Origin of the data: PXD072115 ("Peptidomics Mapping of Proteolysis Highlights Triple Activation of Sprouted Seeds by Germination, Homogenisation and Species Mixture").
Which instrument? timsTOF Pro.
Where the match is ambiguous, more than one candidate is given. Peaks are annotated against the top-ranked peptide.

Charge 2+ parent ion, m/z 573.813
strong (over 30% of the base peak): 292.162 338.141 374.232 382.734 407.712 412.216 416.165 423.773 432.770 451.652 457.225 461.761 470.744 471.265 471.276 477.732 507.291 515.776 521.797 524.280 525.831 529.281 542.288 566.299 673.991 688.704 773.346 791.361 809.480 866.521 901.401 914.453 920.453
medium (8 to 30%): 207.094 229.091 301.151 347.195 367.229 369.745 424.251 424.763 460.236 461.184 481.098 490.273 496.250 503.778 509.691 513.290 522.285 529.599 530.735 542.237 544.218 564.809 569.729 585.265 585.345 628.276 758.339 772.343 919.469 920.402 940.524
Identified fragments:
mz,ion
207.09,y2
338.14,y3
460.24,y8 2+
461.76,b8-H2O 2+
524.28,y9 2+
564.81,precursor-H2O 2+
773.35,y7-H2O
791.36,y7
809.48,b7
919.47,y8
940.52,b8
Likeliest peptide: VKKPIENMTS (99%)
Formula: C49H87N13O16S; Matched intensity: 18%; Organism: Cicer arietinum